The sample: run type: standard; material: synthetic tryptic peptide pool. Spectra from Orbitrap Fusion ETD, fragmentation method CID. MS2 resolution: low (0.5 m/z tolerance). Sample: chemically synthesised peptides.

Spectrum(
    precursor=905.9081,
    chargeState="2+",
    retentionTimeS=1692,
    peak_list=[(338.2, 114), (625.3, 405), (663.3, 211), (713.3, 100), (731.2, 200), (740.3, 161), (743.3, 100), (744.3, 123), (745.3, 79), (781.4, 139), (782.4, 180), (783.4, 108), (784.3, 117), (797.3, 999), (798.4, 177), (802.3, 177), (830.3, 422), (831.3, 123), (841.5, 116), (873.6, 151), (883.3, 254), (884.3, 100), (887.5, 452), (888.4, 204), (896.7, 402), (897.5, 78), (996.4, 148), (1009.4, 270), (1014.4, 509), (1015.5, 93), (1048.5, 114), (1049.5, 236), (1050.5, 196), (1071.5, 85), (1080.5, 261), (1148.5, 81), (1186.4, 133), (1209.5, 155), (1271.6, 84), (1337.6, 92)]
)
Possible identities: {"TQEDQEAVLGDGTEYR": "99%"}
PTMs: none | Molecular formula: C74H115N21O32 | Calculated mass: 1809.8017 Da | Error: -0.0 ppm | Matched intensity: 62% | Cleavages seen: 8 of 15 | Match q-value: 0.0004 | Observed mass: 1809.802 Da
Explained peaks: 797.3 -> y7, 1014.4 -> b9, 625.3 -> y5, 896.7 -> precursor-H2O^2, 1009.4 -> y9, 1080.5 -> y10, 883.3 -> b8-H2O, 731.2 -> b6, 782.4 -> y14-H2O^2, 802.3 -> b7, 798.4 -> y7 13C, 740.3 -> y6, 1209.5 -> y11, 996.4 -> b9-H2O, 1186.4 -> b11, 784.3 -> b7-H2O, 338.2 -> y2, 713.3 -> b6-H2O, 1015.5 -> b9 13C, 1337.6 -> y12, 1071.5 -> b10